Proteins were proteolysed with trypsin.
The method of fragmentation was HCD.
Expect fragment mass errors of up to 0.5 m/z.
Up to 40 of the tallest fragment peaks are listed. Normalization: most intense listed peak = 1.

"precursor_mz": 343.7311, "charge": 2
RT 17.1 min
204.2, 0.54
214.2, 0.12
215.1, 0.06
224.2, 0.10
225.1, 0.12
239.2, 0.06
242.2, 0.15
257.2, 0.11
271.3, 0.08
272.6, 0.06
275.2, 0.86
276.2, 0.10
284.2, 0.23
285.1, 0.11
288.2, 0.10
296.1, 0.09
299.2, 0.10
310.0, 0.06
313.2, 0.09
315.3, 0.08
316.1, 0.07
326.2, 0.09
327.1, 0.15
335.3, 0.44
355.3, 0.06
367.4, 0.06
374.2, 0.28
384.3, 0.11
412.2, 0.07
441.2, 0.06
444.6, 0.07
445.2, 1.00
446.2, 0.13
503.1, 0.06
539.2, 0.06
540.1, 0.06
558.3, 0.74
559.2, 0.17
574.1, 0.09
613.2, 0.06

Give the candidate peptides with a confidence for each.
  KIAVAGK, probability 0.99

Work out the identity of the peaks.
204.2 is y2, 275.2 is y3, 374.2 is y4, 445.2 is y5, 558.3 is y6, 242.2 is b2, 313.2 is b3, 412.2 is b4, 257.2 is y3-H2O, 224.2 is b2-H2O, 225.1 is b2-NH3, 296.1 is b3-NH3, 214.2 is a2, 384.3 is a4, 446.2 is y5 iso1, 559.2 is y6 iso1

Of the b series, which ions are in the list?
b2, b3 and b4.

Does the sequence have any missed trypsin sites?
Missed sites: 1, after K1.

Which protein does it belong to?
Ribonuclease J2 (rnjB, O31760), residues 252 to 258.

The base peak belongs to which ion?
Ion y5 is the peak at m/z 445.2: the last 5 residues (AVAGK), charge 1+.